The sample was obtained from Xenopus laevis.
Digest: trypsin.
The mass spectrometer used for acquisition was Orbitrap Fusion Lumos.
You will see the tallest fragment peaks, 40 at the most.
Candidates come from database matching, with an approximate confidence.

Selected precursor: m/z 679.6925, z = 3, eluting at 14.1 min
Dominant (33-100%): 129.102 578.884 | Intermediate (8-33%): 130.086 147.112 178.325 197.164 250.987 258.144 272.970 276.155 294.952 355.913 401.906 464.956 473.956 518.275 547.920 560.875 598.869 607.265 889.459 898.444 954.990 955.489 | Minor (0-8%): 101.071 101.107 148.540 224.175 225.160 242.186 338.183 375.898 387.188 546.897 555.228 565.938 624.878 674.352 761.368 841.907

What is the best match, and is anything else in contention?
KLLEEQAAQHKQDIEEK (0.99)

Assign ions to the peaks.
129.102: y1-H2O, 276.155: y2, 898.444: y15^2+, 258.144: y2-H2O, 147.112: y1, 955.489: y16^2+ isotope, 518.275: y4, 954.990: y16^2+, 130.086: y1-NH3, 889.459: y7, 761.368: y6, 387.188: y3-H2O, 841.907: y14^2+, 224.175: b2-H2O, 242.186: b2, 101.107: a1, 225.160: b2-NH3, 101.071: imm(Q)

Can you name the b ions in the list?
b2.

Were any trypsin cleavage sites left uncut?
The missed-cleavage count is 2, with no cut after K1 and K11.

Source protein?
Plectin isoform X1 (plec.S, A0A8J1L4U2), residues 2716 to 2732; it is shared, with other genes numbering 3.